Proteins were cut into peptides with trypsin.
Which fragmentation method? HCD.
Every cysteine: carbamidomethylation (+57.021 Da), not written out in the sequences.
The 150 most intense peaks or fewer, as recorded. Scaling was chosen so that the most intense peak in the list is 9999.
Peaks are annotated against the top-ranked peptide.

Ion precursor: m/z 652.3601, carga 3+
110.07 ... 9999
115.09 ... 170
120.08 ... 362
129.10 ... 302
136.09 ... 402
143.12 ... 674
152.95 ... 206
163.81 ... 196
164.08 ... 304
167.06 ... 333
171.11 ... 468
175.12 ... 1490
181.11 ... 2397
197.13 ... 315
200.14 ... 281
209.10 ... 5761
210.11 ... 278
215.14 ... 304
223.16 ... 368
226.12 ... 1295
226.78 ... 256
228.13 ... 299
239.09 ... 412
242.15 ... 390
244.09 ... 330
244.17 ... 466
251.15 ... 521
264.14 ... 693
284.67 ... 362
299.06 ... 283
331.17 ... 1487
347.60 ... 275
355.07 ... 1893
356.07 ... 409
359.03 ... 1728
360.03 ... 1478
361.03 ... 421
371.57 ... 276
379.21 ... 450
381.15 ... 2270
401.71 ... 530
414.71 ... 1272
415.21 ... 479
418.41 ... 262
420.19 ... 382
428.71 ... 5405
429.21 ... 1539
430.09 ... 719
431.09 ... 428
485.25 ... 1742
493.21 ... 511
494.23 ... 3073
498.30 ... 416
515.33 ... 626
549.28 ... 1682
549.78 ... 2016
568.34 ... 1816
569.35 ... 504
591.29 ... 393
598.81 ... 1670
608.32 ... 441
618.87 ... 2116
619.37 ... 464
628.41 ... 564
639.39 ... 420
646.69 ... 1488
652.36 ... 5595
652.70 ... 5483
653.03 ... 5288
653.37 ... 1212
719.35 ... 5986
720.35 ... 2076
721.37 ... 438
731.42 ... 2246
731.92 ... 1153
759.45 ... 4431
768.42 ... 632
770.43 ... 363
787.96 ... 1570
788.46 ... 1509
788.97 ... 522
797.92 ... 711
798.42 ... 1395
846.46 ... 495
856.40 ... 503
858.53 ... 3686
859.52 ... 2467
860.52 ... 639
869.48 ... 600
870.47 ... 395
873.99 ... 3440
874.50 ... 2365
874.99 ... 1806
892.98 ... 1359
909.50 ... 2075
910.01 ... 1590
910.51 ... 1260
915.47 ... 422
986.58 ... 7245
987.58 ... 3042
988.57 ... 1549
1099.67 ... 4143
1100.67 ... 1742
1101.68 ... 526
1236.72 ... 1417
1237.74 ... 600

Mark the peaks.
175.12 y1 +R | 515.33 y4 +NLL | 628.41 y5 +I | 759.45 y6 +M | 858.53 y7 +V | 986.58 y8 +Q | 1099.67 y9 +L | 1236.72 y10 +H | 618.87 y10++ | 731.42 y12++ +PQ | 787.96 y13++ +L | 873.99 y15++ +GD | 909.50 y16++ +A | 209.10 b2 +HA | 381.15 b4 +GD | 494.23 b5 +L | 591.29 b6 +P | 719.35 b7 +Q | 856.40 b8 +H | 428.71 b8++ | 485.25 b9++ +L | 549.28 b10++ +Q | 598.81 b11++ +V | 498.30 y4-NH3 | 420.19 b8-NH3++ | 181.11 a2 | 646.69 precursor-NH3+++ | 652.36 precursor+++ | 200.14 QV-CO internal | 223.16 HL-CO internal | 226.12 PQ internal | 228.13 QV internal | 242.15 LQ internal | 244.09 AGD internal | 251.15 HL internal | 379.21 QHL internal | 110.07 immonium H | 210.11 b2 isotope | 429.21 b8++ isotope | 549.78 b10++ isotope | 619.37 y10++ isotope | 652.70 precursor+++ isotope | 653.03 precursor+++ 2nd isotope | 720.35 b7 isotope | 731.92 y12++ isotope | 788.46 y13++ isotope | 788.97 y13++ 2nd isotope | 859.52 y7 isotope | 874.50 y15++ isotope | 874.99 y15++ 2nd isotope | 987.58 y8 isotope | 988.57 y8 2nd isotope | 1100.67 y9 isotope | 1101.68 y9 2nd isotope | 1237.74 y10 isotope

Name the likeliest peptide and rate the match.
HAGDLPQHLQVMINLLR
How sure: 0.99

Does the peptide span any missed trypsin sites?
None were missed.